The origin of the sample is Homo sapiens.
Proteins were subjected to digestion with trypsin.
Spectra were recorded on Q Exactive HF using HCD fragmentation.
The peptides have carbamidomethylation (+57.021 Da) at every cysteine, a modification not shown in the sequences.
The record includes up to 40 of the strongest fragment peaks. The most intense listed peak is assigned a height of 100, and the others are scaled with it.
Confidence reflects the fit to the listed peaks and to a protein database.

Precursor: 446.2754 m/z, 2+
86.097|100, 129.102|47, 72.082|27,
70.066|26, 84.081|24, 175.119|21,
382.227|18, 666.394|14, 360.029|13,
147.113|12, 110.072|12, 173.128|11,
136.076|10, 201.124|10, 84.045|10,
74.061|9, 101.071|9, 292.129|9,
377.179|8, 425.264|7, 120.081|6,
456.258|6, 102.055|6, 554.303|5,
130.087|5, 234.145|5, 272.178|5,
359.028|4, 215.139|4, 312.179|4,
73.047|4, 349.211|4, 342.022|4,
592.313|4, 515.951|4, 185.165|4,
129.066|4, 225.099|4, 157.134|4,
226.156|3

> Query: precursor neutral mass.
Taking the proton mass 1.00728 off the m/z and then multiplying by 2 gives 890.536 Da.

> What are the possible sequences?
KPPLPPSR
P(correct): 0.90

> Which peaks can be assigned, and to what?
175.12 y1
456.26 y4
666.39 y6
382.23 y7^2
226.16 b2
70.07 Imm-P
84.08 Imm-K-NH3
86.10 Imm-L/I

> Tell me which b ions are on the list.
b2.

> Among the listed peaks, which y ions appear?
y1, y4, y6 and y7.

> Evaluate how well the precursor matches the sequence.
Compared with the calculated m/z (446.2742), the error amounts to +2.8 ppm.

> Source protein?
NHS-like protein 1 (NHSL1, Q5SYE7), residues 674 to 681.